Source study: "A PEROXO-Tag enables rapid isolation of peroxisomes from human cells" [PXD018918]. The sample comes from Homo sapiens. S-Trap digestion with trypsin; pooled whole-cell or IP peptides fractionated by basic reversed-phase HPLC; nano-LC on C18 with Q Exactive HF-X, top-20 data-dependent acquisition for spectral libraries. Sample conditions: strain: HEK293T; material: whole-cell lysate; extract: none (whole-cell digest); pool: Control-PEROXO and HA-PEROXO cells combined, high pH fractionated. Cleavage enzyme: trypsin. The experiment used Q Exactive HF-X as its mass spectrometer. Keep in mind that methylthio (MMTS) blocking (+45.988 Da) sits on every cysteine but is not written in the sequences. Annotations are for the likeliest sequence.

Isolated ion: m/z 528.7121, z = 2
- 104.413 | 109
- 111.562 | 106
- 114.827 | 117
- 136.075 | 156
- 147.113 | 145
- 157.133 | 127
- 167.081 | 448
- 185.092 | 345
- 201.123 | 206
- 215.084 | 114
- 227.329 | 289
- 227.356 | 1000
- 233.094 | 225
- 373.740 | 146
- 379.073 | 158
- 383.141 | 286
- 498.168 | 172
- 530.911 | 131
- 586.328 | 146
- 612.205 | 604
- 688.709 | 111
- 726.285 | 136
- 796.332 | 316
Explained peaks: {"147.113": "y1", "233.094": "a2", "379.073": "NDC internal", "383.141": "y3", "498.168": "y4", "612.205": "y5", "796.332": "y7"}
ID: EMAINDCSK
Assignment confidence: confident, 99%
Modifications: only the fixed ones; Molecular formula: C40H69N11O16S3; Error: +1.0 ppm; Bond coverage: 5 of 8; Organism: Homo sapiens; Neutral mass: 1055.410 Da